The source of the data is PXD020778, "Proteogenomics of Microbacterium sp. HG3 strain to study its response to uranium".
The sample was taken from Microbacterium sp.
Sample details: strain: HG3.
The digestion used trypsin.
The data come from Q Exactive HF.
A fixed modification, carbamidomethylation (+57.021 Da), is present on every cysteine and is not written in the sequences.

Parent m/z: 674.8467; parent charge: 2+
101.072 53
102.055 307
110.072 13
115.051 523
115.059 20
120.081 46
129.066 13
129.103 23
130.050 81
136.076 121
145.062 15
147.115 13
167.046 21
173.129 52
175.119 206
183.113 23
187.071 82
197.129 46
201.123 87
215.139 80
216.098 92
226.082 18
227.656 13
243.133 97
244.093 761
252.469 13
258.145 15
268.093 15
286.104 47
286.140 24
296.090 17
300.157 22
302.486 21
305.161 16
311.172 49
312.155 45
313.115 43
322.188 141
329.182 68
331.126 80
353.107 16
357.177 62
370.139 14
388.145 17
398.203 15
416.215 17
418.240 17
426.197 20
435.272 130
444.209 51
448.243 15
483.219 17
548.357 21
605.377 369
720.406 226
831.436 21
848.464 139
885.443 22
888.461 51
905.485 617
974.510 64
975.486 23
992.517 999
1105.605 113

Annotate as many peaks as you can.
[(175.119, "y1+"), (322.188, "y2+"), (435.272, "y3+"), (548.357, "y4+"), (605.377, "y5+"), (720.406, "y6+"), (848.464, "y7+"), (905.485, "y8+"), (992.517, "y9+"), (1105.605, "y10+"), (115.051, "b2+"), (244.093, "b3+"), (357.177, "b4+"), (444.209, "b5+"), (305.161, "y2-NH3+"), (831.436, "y7-NH3+"), (888.461, "y8-NH3+"), (974.510, "y9-H2O+"), (975.486, "y9-NH3+"), (226.082, "b3-H2O+"), (426.197, "b5-H2O+"), (483.219, "b6-H2O+"), (216.098, "a3+"), (329.182, "a4+"), (416.215, "a5+"), (145.062, "int SG"), (173.129, "int LS-CO"), (183.113, "int LS-H2O"), (187.071, "int GE"), (201.123, "int LS"), (215.139, "int EL-CO"), (243.133, "int EL"), (258.145, "int LSG"), (286.140, "int DGL"), (300.157, "int GEL"), (388.145, "int SGQD"), (101.072, "imm. Q"), (102.055, "imm. E"), (120.081, "imm. F")]

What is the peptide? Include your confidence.
GGELSGQDGLLFR
Assignment confidence: 0.99

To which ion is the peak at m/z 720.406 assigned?
m/z: 720.406 | Ion: y6+ | Description: the last 6 residues (DGLLFR), charge 1+

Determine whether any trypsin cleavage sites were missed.
Zero.